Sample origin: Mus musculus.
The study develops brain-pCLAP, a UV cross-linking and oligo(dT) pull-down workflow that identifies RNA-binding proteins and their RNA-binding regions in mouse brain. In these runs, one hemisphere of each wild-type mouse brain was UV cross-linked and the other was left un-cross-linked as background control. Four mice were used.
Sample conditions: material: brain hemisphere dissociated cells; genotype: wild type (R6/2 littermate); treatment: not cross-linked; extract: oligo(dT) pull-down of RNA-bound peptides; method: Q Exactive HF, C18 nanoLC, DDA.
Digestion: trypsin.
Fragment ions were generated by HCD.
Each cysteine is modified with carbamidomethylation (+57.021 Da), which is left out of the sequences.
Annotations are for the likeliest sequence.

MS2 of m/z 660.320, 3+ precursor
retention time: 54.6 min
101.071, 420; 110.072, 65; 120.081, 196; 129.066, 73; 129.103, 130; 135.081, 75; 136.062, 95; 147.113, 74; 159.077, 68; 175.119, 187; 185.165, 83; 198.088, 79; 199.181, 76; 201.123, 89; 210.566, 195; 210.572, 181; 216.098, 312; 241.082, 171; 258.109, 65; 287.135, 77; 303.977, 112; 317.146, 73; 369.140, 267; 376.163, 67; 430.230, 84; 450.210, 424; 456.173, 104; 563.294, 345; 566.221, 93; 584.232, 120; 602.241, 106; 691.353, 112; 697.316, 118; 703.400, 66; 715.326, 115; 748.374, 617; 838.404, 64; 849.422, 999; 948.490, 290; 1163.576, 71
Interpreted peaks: y1 +R 175.12, y3 +GW(diox) 450.21, y4 +I 563.29, y5 +Q 691.35, y6 +G 748.37, y7 +T 849.42, y8 +V 948.49, y10 +SQ 1163.58, b5 602.24, b6 +I 715.33, y2-NH3 376.16, b2-H2O 241.08, b3-H2O 369.14, b4-H2O 456.17, b5-H2O 584.23, b6-H2O 697.32, TG internal 159.08, QS-H2O internal 198.09, VT internal 201.12, QS internal 216.10, EQ internal 258.11, TGQ internal 287.14, TSQ internal 317.15, SQIT internal 430.23, immonium Q 101.07
Matches:
1. EEQSQITSQVTGQIGW(diox)R, 90%
Modified residues: dioxidation on W16; Elemental formula: C82H131N25O32; Monoisotopic mass: 1977.9392 Da; Intensity explained: 77%; Bond coverage: 10 of 16; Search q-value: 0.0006; Observed mass: 1977.938 Da